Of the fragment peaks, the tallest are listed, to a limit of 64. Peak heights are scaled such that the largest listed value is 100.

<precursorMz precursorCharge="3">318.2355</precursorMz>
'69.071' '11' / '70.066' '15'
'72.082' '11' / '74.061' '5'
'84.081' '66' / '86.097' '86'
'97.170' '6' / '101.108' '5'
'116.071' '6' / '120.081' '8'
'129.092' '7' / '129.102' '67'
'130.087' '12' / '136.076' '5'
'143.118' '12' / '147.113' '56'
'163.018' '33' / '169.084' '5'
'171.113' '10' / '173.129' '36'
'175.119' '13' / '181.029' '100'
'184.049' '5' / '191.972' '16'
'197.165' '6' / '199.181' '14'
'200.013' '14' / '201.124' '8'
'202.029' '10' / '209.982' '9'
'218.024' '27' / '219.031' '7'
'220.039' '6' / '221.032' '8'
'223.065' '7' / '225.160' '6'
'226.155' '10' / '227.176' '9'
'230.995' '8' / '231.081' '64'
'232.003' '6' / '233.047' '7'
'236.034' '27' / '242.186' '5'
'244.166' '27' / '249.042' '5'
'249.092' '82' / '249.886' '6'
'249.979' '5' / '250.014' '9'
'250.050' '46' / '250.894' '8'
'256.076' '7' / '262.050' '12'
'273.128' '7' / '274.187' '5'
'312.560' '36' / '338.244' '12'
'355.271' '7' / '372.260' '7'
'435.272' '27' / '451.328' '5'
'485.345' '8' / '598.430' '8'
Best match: KLLLLKPK (confidence 0.99)
Modifications: none
Elemental formula: C47H89N11O9
Bond coverage: 6 of 7
Source protein: Metastasis-associated protein MTA3 (MTA1-like, A0A0B4KG70)
Species: Drosophila melanogaster
Peaks accounted for:
70.066: immonium P
74.061: y1++
84.081: immonium K-NH3
86.097: immonium L/I
101.108: a1
129.102: y1-H2O
130.087: y1-NH3
147.113: y1
225.160: b2-NH3
226.155: y2-H2O
242.186: b2
244.166: y2
312.560: p-NH3+++
338.244: b3-NH3
355.271: b3
372.260: y3
451.328: b4-NH3
485.345: y4
598.430: y5

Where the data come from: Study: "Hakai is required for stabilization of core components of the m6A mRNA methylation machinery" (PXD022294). Species sampled: Drosophila melanogaster. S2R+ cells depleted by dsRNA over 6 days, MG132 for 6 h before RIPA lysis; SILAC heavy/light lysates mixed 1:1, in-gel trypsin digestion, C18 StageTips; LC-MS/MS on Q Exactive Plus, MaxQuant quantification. Sample details: strain: S2R+; material: cells; genotype: control knockdown (lacZ dsRNA). Proteins were cut into peptides with trypsin. These are HCD spectra acquired on Q Exactive Plus.